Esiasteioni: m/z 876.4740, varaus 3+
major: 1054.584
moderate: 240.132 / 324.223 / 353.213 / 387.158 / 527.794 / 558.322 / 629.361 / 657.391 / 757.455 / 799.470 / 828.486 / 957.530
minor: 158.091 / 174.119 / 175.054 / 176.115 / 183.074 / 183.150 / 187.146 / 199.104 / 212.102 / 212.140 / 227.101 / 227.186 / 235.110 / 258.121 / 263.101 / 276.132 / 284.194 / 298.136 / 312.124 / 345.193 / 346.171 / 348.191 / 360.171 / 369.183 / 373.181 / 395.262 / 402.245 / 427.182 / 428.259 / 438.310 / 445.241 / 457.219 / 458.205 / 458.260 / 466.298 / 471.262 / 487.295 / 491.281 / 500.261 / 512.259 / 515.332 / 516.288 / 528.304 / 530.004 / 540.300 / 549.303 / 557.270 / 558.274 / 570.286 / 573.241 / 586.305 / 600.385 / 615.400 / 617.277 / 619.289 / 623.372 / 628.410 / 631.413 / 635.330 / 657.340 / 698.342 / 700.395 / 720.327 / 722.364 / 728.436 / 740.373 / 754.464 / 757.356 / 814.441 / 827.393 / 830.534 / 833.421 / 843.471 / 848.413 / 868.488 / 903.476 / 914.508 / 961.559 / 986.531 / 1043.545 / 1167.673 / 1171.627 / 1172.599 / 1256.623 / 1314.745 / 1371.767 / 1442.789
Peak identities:
158.09: y1-NH3
212.14: a3
227.10: internal-PE
240.13: b3
258.12: internal-WA
276.13: internal-AGF
298.14: internal-PEA
348.19: internal-LYA
353.21: b4
395.26: internal-APIL
402.25: y3
427.18: internal-PEAE
466.30: b5
515.33: y4
527.79: y9²⁺
558.32: internal-PILYA
628.41: y5
629.36: b6
657.39: internal-PILYAV
700.40: b7
757.46: y6
799.47: b8
828.49: y7
957.53: y8
1054.58: y9
1167.67: y10
1314.75: y11
1371.77: y12
1442.79: y13
Top candidate: AAPILYAVWAEAGFLPEAELLNLR, confident, 99%
Elemental formula: C125H191N29O33
Monoisotopic mass: 2626.4159 Da
Precursor mass error: -6.0 ppm
Explained intensity: 60%
Species: Rattus norvegicus
Measured neutral mass: 2626.400 Da
Cleavage: one end was not made by the enzyme
Residues the ladder does not order: A1-P3, W9-E11, N22-R24

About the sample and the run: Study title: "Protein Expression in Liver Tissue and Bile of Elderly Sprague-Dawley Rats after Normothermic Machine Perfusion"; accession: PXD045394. Taxonomy: Rattus norvegicus. The study asks how donor age affects liver graft quality during normothermic ex vivo machine perfusion. Livers from 3- and 12-month-old rats were either perfused for 6 hours at 37 °C or kept in static cold storage as reference (6 per group). Liver tissue and bile after perfusion were analysed by label-free proteomics. Sample details: strain: Sprague-Dawley; material: liver tissue. Protein cleavage by trypsin. Acquisition was done on impact II.